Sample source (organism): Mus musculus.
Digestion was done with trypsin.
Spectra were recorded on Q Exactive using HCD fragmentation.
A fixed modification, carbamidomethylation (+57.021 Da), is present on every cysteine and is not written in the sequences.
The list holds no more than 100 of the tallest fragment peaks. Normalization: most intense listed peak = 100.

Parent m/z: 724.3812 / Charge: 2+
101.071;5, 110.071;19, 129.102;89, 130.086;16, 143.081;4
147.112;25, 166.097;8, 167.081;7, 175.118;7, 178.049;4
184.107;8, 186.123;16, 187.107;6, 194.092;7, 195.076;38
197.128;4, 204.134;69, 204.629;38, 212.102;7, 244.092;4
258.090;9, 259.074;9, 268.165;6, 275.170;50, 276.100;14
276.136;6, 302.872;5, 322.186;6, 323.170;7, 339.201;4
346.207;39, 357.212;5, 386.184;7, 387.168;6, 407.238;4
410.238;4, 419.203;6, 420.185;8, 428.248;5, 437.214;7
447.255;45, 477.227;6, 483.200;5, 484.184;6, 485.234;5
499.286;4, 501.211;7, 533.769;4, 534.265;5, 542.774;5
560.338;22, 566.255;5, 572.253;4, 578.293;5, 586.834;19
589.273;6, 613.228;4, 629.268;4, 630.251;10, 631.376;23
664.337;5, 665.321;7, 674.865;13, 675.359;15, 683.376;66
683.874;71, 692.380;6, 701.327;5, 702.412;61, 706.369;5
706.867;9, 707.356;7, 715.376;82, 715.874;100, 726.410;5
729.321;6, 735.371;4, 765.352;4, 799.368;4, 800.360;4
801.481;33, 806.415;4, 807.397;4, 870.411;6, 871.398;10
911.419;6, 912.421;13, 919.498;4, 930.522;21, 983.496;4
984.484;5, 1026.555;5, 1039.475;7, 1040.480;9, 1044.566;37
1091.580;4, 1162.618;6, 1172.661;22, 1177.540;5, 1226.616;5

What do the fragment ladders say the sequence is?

The precursor has m/z 724.3812 and charge 2+, which gives a neutral mass of 1446.748 Da.

Reading from the C-terminal end, the y series starts at water plus a proton (19.018):
y1 147.112: +128.094 = K
y2 204.134: +57.022 = G
y3 275.170: +71.036 = A
y4 346.207: +71.037 = A
y5 447.255: +101.048 = T
y6 560.338: +113.083 = L/I
y7 631.376: +71.038 = A
y8 702.412: +71.036 = A
y9 801.481: +99.069 = V
y10 930.522: +129.041 = E
y11 1044.566: +114.044 = N
y12 1172.661: +128.095 = K
End of the y ladder to MH+: 275.09 = a mass that would fit M(+15.99) + Q

Result: [gap 275.09]KNEVAALTAAGK, incomplete where a mass is shown. Mass does not tell L from I, so L stands for either.

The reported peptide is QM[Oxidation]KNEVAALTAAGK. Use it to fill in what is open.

The gap of 275.09 is QM[Oxidation], calculated 275.094.
Whole peptide: calculated 1446.750 Da, measured 1446.748.

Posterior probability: 99%
Labelled peaks: 101.071 is a1, 129.102 is y1-H2O, 130.086 is y1-NH3, 143.081 is int AA, 147.112 is y1, 186.123 is y2-H2O, 187.107 is y2-NH3, 204.134 is y2, 212.102 is b2-CH4SO, 244.092 is int NE, 258.090 is b2-H2O, 259.074 is b2-NH3, 275.170 is y3, 276.100 is b2, 276.136 is int M[Oxidation]K, 346.207 is y4, 357.212 is int AALT, 386.184 is b3-H2O, 387.168 is b3-NH3, 447.255 is y5, 501.211 is b4-NH3, 542.774 is b10-H2O++, 560.338 is y6, 578.293 is b11-H2O++, 586.834 is y12++, 629.268 is b5-H2O, 630.251 is b5-NH3, 631.376 is y7, 692.380 is parent-CH4SO++, 702.412 is y8, 715.376 is parent-H2O++, 715.874 is parent-NH3++, 729.321 is b6-NH3, 799.368 is b7-H2O, 800.360 is b7-NH3, 801.481 is y9, 870.411 is b8-H2O, 871.398 is b8-NH3, 930.522 is y10, 983.496 is b9-H2O, 984.484 is b9-NH3, 1026.555 is y11-H2O, 1044.566 is y11, 1172.661 is y12, 1226.616 is b12-H2O